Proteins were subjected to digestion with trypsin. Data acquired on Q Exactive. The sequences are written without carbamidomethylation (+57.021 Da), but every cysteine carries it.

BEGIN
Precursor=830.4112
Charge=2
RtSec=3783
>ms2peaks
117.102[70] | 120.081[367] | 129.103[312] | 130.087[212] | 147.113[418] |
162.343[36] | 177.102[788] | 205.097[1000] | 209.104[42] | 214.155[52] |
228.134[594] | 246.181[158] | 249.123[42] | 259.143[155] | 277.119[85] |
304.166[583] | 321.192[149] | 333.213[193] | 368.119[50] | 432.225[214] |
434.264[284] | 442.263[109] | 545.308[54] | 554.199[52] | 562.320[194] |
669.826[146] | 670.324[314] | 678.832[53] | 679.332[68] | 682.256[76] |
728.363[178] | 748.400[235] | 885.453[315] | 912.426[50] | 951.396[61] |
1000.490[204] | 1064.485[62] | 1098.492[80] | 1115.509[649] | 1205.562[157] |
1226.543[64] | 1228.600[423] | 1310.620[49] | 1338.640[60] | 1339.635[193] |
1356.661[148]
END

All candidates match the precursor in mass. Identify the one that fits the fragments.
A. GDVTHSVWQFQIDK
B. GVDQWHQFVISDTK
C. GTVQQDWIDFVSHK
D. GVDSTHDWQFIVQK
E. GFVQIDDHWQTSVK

Best fit: E
b and y ions with a match: 1 for A, 1 for B, 1 for C, 1 for D and 20 for E.

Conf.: very strong
Peak annotations: 120.081 imm(F); 129.103 y1-H2O+; 130.087 y1-NH3+; 147.113 y1+; 177.102 a2+; 205.097 b2+; 228.134 int. VQ; 246.181 y2+; 304.166 b3+; 333.213 y3+; 368.119 int. DDH; 432.225 b4+; 434.264 y4+; 545.308 b5+; 554.199 int. DDHW; 562.320 y5+; 669.826 y11-H2O++; 670.324 y11-NH3++; 678.832 y11++; 679.332 y11++ M+1; 728.363 y12++; 748.400 y6+; 885.453 y7+; 912.426 b8+; 1000.490 y8+; 1098.492 b9+; 1115.509 y9+; 1226.543 b10+; 1228.600 y10+; 1338.640 y11-H2O+; 1339.635 y11-NH3+; 1356.661 y11+